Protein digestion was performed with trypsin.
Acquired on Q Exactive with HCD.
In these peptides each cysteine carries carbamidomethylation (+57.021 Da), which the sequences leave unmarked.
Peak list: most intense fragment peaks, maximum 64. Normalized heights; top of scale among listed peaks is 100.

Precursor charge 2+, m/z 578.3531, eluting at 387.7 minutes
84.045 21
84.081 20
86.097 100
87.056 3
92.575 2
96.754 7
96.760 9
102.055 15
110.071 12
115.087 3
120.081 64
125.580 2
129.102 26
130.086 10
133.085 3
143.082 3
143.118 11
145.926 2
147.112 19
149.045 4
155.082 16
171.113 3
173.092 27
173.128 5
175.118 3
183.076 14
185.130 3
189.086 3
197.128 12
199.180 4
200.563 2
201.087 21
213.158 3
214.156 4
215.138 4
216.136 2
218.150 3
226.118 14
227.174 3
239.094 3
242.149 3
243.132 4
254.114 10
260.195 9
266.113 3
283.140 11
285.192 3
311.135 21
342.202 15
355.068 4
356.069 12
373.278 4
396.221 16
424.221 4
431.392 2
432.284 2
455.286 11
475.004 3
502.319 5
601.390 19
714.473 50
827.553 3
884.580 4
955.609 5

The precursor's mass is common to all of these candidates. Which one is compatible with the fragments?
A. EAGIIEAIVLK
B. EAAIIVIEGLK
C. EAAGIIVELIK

Answer: C
Looking at matched b and y ions, we get 4 for A, 5 for B and 10 for C.

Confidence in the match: 99%
Peak identities:
m/z 147.112: y1
m/z 260.195: y2
m/z 373.278: y3
m/z 502.319: y4
m/z 601.390: y5
m/z 714.473: y6
m/z 827.553: y7
m/z 884.580: y8
m/z 955.609: y9
m/z 201.087: b2
m/z 129.102: y1-H2O
m/z 130.086: y1-NH3
m/z 183.076: b2-H2O
m/z 254.114: b3-H2O
m/z 311.135: b4-H2O
m/z 424.221: b5-H2O
m/z 102.055: a1
m/z 173.092: a2
m/z 115.087: internal-AA-CO
m/z 143.082: internal-AA
m/z 143.118: internal-GI-CO
m/z 171.113: internal-GI
m/z 199.180: internal-II-CO
m/z 213.158: internal-IV
m/z 215.138: internal-EL-CO
m/z 227.174: internal-II
m/z 242.149: internal-AGI
m/z 243.132: internal-EL
m/z 342.202: internal-IVE
m/z 455.286: internal-IIVE
m/z 84.045: imm E-H2O
m/z 84.081: imm K-NH3
m/z 86.097: imm L/I